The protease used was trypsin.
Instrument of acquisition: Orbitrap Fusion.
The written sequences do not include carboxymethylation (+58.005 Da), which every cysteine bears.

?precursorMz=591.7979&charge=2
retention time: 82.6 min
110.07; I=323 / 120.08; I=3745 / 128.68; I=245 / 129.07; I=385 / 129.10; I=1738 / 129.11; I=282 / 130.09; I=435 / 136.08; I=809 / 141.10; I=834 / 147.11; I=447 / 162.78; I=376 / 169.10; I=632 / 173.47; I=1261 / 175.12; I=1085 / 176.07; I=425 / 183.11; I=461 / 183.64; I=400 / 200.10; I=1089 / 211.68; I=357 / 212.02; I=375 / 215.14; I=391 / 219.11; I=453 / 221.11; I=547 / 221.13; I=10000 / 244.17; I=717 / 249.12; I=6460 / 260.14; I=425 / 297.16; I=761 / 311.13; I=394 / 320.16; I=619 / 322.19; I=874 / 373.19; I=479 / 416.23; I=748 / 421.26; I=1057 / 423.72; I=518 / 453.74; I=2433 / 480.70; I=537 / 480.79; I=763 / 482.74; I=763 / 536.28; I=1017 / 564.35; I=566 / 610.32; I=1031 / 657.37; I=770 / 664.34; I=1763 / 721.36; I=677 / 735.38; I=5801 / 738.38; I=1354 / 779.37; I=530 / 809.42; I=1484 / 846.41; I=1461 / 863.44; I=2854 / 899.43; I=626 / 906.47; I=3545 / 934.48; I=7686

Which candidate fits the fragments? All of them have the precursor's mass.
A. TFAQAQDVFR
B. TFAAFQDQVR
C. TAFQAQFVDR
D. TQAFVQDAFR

A fits best. Matched b and y ions: 10 for A, 5 for B, 6 for C and 3 for D.

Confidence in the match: near certain, 99%
Assigned peaks:
- 120.08: imm F
- 175.12: y1
- 200.10: int(AQ)
- 219.11: int(FA)
- 221.13: a2
- 249.12: b2
- 320.16: b3
- 322.19: y2
- 421.26: y3
- 536.28: y4
- 664.34: y5
- 735.38: y6
- 846.41: y7-NH3
- 863.44: y7
- 934.48: y8